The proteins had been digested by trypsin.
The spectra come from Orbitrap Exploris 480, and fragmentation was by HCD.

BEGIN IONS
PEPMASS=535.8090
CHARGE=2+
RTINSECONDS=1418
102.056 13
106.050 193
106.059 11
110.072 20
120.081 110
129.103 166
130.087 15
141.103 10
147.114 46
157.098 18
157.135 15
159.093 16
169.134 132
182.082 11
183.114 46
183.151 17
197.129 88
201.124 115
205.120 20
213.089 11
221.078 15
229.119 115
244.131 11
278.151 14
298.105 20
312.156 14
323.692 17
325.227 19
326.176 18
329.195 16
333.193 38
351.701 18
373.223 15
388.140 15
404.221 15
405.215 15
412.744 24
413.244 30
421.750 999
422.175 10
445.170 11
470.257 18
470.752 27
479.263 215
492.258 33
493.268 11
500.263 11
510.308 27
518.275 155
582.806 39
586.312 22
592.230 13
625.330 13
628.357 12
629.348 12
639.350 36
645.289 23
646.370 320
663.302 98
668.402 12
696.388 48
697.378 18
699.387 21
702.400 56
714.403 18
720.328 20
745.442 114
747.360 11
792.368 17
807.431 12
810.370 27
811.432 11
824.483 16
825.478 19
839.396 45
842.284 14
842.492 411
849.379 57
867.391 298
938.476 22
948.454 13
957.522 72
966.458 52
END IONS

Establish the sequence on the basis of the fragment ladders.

The neutral mass of the precursor (m/z 535.8090, 2+) is 1069.603 Da.

From a start of water plus a proton (19.018), the y ions read from the C-terminal end:
y1 147.114: +128.096 = K
y2 333.193: +186.079 = W
y4 518.275: +185.082 = possibly A + N, or G + Q
y5 646.370: +128.095 = K
y6 745.442: +99.072 = V
y7 842.492: +97.050 = P
y8 957.522: +115.030 = D
Beyond the last y ion, up to the whole peptide (MH+): 113.09 = L/I

The b series is read from the N-terminus and starts from a proton (1.007):
b2 229.119: +228.112 = possibly D + L/I, or E + V, or M + P
b3 326.176: +97.057 = P

These steps get as far as LDPVK<gap 185.082>WK, leaving the gaps open. L = Leu or Ile.

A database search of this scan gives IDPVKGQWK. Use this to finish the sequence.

185.082 = GQ (calculated 185.080)
The peptide's calculated mass is 1069.592 Da.

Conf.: almost certain, 99%
Ion assignments:
| m/z | ion |
|---|---|
| 129.103 | y1-H2O |
| 130.087 | y1-NH3 |
| 147.114 | y1 |
| 159.093 | imm. W |
| 169.134 | internal-PV-CO |
| 197.129 | internal-PV |
| 201.124 | a2 |
| 213.089 | internal-DP |
| 229.119 | b2 |
| 312.156 | internal-DPV |
| 323.692 | y5(2+) |
| 325.227 | internal-PVK |
| 326.176 | b3 |
| 333.193 | y2 |
| 373.223 | y6(2+) |
| 421.750 | y7(2+) |
| 470.257 | y8-H2O(2+) |
| 470.752 | y8-NH3(2+) |
| 479.263 | y8(2+) |
| 500.263 | y4-H2O |
| 510.308 | internal-PVKGQ |
| 518.275 | y4 |
| 629.348 | y5-NH3 |
| 646.370 | y5 |
| 696.388 | internal-PVKGQW |
| 745.442 | y6 |
| 842.492 | y7 |
| 957.522 | y8 |